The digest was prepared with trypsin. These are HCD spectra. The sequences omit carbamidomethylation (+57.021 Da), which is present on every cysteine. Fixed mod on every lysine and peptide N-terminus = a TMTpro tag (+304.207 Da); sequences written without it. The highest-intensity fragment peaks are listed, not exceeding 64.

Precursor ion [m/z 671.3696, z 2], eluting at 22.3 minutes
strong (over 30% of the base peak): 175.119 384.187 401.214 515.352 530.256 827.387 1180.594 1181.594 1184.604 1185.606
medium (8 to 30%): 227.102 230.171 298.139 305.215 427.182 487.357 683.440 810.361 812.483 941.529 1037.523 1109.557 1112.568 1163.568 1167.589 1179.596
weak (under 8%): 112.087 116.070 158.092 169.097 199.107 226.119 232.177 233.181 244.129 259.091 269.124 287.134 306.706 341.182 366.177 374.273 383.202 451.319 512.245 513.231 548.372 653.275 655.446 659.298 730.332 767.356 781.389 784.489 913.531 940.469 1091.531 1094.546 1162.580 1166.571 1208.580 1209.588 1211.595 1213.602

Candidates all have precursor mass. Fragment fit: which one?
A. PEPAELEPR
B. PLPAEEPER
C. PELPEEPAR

Which one? B, PLPAEEPER. Matched b and y fragment ions: 4 for A, 11 for B and 2 for C.

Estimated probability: 99%
Ions assigned:
- y1, 175.119
- y3, 401.214
- y4, 530.256
- y5, 659.298
- y6, 730.332
- y7, 827.387
- y8, 940.469
- b2, 515.352
- b4, 683.440
- b5, 812.483
- b6, 941.529
- y1-NH3, 158.092
- y2-NH3, 287.134
- y3-H2O, 383.202
- y3-NH3, 384.187
- y4-H2O, 512.245
- y4-NH3, 513.231
- y7-NH3, 810.361
- a1, 374.273
- a2, 487.357
- a4, 655.446
- a5, 784.489
- a6, 913.531
- int. PA, 169.097
- int. EP-CO, 199.107
- int. EP, 227.102
- int. EE, 259.091
- int. PAE, 298.139
- int. PAEE, 427.182
- int. PAEEPE, 653.275
- imm(R-NH3), 112.087
- tag ion, 305.215